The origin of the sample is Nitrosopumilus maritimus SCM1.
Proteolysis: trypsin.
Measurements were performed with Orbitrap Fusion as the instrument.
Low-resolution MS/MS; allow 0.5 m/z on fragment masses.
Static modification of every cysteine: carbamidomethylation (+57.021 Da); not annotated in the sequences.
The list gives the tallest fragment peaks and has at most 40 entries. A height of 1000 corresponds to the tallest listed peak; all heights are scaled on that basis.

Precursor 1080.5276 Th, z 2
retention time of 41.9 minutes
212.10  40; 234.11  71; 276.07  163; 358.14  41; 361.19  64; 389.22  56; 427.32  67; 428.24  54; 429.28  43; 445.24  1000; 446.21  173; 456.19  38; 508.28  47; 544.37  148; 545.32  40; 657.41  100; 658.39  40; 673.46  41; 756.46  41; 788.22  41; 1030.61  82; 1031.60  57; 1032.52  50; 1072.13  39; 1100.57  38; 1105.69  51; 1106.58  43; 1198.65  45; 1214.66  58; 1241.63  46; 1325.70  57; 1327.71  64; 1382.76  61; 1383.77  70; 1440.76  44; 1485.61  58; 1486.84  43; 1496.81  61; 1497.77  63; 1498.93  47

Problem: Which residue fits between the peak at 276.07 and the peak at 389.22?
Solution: A residue mass of 113.08, that of leucine or isoleucine (L/I), matches the observed gap of 113.15.

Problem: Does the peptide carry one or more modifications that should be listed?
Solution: No.

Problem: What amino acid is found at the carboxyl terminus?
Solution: K = lysine.

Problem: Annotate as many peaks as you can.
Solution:
* 234.11 = y2
* 445.24 = y4
* 544.37 = y5
* 657.41 = y6
* 756.46 = y7
* 1105.69 = y10
* 1325.70 = y12
* 1382.76 = y13
* 1496.81 = y14
* 276.07 = b3
* 389.22 = b4
* 1241.63 = b12
* 427.32 = y4-H2O
* 1485.61 = b14-H2O
* 361.19 = a4
* 508.28 = a5
* 446.21 = y4+i
* 545.32 = y5+i
* 658.39 = y6+i
* 1106.58 = y10+i
* 1497.77 = y14+i

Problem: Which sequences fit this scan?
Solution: {"SMGLFQNGGYADYVLVPNSK": "99%"}

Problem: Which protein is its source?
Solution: Alcohol dehydrogenase GroES domain protein (Nmar_0523, A9A206), residues 121 to 140.

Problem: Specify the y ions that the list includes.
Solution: y2, y4, y5, y6, y7, y10, y12, y13 and y14.

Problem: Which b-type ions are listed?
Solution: b3, b4 and b12.